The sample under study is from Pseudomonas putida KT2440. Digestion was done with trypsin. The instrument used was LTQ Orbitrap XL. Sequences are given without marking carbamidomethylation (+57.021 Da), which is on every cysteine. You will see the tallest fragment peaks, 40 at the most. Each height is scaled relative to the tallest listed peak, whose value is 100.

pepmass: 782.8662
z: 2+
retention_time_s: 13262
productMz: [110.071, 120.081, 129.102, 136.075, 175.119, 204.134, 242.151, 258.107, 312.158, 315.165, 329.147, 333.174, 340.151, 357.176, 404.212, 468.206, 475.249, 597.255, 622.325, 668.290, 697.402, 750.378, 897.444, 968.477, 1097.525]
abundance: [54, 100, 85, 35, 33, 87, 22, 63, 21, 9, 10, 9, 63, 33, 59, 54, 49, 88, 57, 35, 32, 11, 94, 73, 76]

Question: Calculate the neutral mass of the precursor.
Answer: (m/z − 1.00728) × 2 = 1563.718 Da.

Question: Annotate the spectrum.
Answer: 204.134 [y2 +GK]; 333.174 [y3 +E]; 404.212 [y4 +A]; 475.249 [y5 +A]; 622.325 [y6 +F]; 750.378 [y7 +Q]; 897.444 [y8 +F]; 968.477 [y9 +A]; 1097.525 [y10 +E]; 340.151 [b3 +[-17.0265]-QDL]; 468.206 [b4 +Q]; 597.255 [b5 +E]; 668.290 [b6 +A]; 129.102 [y1-H2O]; 315.165 [y3-H2O]; 312.158 [a3]; 242.151 [internal-LQ]; 258.107 [internal-QE]; 329.147 [internal-QEA]; 357.176 [internal-DLQ]; 120.081 [imm F]

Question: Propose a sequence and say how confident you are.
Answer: [-17.0265]-QDLQEAFQFAAEGK (99%)

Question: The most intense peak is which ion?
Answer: mz=120.081; ion=imm F; description=the immonium ion of phenylalanine

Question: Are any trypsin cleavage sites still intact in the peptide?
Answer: No site was missed.